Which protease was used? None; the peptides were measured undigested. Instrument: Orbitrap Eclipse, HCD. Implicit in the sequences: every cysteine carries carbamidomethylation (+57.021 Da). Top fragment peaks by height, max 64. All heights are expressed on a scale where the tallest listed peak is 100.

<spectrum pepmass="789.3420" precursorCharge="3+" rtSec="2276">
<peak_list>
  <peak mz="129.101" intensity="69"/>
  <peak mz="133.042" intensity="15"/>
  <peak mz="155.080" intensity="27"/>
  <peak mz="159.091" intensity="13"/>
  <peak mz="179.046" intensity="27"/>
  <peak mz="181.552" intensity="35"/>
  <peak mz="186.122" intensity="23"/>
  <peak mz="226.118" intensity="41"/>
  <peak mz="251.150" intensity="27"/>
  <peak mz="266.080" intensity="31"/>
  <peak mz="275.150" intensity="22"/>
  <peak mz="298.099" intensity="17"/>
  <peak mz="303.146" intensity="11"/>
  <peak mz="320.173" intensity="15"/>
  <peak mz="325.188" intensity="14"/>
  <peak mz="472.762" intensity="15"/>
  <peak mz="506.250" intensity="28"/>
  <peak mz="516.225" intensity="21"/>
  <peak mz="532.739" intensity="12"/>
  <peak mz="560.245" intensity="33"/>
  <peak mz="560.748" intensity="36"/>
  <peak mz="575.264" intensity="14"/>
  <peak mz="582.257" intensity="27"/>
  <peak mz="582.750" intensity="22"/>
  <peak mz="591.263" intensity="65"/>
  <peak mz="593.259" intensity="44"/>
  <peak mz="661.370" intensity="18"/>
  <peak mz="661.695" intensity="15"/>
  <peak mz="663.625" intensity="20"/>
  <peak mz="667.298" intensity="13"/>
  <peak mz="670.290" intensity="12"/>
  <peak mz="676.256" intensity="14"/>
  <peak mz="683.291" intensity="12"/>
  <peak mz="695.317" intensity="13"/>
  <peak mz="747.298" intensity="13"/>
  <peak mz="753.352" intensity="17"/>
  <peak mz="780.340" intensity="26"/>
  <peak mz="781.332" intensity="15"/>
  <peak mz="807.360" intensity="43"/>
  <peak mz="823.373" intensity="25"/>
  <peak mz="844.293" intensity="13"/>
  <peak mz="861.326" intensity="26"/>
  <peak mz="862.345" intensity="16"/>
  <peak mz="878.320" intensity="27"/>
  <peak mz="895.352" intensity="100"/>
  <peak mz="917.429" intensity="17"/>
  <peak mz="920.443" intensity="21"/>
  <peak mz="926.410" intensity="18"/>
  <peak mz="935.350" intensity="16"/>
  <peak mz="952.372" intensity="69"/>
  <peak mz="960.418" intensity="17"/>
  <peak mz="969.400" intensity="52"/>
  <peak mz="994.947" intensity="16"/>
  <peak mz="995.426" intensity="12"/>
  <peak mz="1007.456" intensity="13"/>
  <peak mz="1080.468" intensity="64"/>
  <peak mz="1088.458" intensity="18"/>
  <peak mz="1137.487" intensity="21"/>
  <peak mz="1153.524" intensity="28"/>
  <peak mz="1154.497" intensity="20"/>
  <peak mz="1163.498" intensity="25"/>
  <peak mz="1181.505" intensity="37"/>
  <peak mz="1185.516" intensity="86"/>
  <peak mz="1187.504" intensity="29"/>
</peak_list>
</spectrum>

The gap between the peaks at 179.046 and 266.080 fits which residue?
Here the gap is 87.034, a match for serine (S) with its residue mass of 87.032.

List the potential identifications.
- RYWCNDGKTPGAVNACHLSC: 0.99

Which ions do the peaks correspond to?
mz,ion
179.05,y1
266.08,y2
516.23,y4
676.26,y5
747.30,y6
861.33,y7
1088.46,y10
1185.52,y11
593.26,y11(2+)
320.17,b2
506.25,b3
895.35,b6
952.37,b7
1080.47,b8
1181.51,b9
591.26,b9(2+)
753.35,b13(2+)
303.15,b2-NH3
878.32,b6-NH3
935.35,b7-NH3
1163.50,b9-H2O
582.26,b9-H2O(2+)
582.75,b9-NH3(2+)
1153.52,a9
155.08,int PG
186.12,int GK
226.12,int PGA
251.15,int HL
298.10,int CH
325.19,int PGAV
133.04,imm C(cam)
159.09,imm W

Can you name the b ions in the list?
b2, b3, b6, b7, b8, b9 and b13.

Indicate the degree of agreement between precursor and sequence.
The calculated m/z equals 789.3456; accordingly, the error equals -4.6 ppm.

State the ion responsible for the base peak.
It is b6 at m/z 895.352: the first 6 residues (RYWCND), charge 1+.

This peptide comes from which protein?
Lysozyme C (LYZ, P61626), residues 80 to 99.